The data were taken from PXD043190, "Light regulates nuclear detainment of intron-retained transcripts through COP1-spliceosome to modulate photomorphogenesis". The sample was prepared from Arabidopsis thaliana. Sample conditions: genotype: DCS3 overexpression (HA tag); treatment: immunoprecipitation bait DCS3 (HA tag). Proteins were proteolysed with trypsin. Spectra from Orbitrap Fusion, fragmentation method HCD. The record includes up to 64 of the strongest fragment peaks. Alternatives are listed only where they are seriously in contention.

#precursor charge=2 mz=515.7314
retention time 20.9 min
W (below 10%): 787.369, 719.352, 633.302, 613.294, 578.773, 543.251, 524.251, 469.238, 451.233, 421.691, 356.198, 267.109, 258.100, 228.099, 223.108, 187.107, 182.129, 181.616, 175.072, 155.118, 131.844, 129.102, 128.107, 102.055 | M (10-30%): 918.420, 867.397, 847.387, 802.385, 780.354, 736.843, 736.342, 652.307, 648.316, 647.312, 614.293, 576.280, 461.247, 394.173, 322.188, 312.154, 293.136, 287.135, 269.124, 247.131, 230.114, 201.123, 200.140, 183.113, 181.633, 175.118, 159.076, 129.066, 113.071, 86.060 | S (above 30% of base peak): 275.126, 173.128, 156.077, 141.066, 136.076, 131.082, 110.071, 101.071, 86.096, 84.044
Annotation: 84.044 is Imm-Q-NH3; 101.071 is Imm-Q; 136.076 is Imm-Y; 175.118 is y1; 223.108 is a2; 322.188 is y2; 524.251 is y4; 652.307 is y5; 780.354 is y6; 867.397 is y7
Peptide: YSQQSDFR
ID confidence: good, 90%
Monoisotopic mass: 1029.4516 Da; Precursor error: -3.2 ppm; Matched intensity: 19%; Observed mass: 1029.448 Da